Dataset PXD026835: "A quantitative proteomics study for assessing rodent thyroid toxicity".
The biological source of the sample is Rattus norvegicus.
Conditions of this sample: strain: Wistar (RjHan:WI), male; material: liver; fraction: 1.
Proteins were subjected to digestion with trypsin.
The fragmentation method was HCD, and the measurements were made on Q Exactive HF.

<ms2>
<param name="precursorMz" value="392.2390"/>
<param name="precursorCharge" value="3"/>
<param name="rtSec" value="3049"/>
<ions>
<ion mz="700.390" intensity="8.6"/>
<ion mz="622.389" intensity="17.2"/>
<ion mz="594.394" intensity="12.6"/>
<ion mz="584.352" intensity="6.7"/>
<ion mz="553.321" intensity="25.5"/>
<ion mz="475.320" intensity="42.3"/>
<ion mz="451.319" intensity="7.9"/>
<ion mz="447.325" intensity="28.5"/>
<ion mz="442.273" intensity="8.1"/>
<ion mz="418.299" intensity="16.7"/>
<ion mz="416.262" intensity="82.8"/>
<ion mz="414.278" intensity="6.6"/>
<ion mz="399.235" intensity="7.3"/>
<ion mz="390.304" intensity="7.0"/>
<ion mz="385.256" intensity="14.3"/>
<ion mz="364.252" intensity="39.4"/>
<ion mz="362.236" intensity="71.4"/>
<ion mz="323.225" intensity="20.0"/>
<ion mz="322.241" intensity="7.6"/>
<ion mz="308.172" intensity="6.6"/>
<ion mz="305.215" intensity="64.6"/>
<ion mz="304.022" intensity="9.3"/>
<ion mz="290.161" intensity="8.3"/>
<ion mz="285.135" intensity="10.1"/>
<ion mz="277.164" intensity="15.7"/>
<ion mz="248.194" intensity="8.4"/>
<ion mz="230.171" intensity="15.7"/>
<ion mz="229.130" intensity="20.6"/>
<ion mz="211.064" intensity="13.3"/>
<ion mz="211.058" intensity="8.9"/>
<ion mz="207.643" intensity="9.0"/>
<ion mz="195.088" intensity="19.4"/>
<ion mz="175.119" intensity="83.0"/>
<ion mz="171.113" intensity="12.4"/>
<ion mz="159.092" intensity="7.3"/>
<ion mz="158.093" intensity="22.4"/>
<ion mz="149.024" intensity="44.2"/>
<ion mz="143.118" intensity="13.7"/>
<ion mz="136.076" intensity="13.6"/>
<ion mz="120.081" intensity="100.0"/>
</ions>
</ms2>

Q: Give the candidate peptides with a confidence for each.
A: (+304.21)-GLFHGLAR
Probability correct: 0.99
Competing matches: n/a

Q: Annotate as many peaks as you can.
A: 120.081 = immonium F, 175.119 = y1, 416.262 = y4, 362.236 = b1, 305.215 = cleaved tag, 475.320 = b2, 447.325 = a2, 553.321 = y5, 158.093 = y1-NH3, 229.130 = y2-NH3, 195.088 = HG internal, 622.389 = b3, 277.164 = y5++, 143.118 = GL-CO internal, 594.394 = a3, 171.113 = GL internal, 285.135 = FH internal, 700.390 = y6, 399.235 = y4-NH3, 308.172 = HGL internal